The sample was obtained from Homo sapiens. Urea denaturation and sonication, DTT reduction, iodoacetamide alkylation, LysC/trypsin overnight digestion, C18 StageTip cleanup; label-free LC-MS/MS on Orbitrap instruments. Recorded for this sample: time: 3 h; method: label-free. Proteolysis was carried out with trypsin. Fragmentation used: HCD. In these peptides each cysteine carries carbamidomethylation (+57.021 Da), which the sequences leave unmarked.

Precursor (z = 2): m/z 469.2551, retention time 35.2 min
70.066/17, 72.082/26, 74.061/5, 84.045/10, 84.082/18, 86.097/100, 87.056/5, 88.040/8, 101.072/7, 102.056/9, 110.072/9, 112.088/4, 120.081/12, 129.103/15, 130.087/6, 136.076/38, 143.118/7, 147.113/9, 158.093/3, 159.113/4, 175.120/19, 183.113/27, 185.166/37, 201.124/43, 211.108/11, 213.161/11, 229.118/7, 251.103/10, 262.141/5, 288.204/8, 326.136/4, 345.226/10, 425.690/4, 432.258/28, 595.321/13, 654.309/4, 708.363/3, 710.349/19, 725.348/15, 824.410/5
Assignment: IVASASFDK
Posterior probability: 0.99
Modifications: none
Mass error: +4.3 ppm
Backbone bonds with an ion: 5 of 8
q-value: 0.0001
From protein: Notchless protein homolog 1 (NLE1, Q9NVX2)
Position in protein: 386-394
Species: Homo sapiens
Peak labels:
72.082	immonium V
84.082	immonium K-NH3
86.097	immonium L/I
88.040	immonium D
120.081	immonium F
129.103	y1-H2O
130.087	y1-NH3
147.113	y1
185.166	a2
213.161	b2
262.141	y2
654.309	y6
725.348	y7
824.410	y8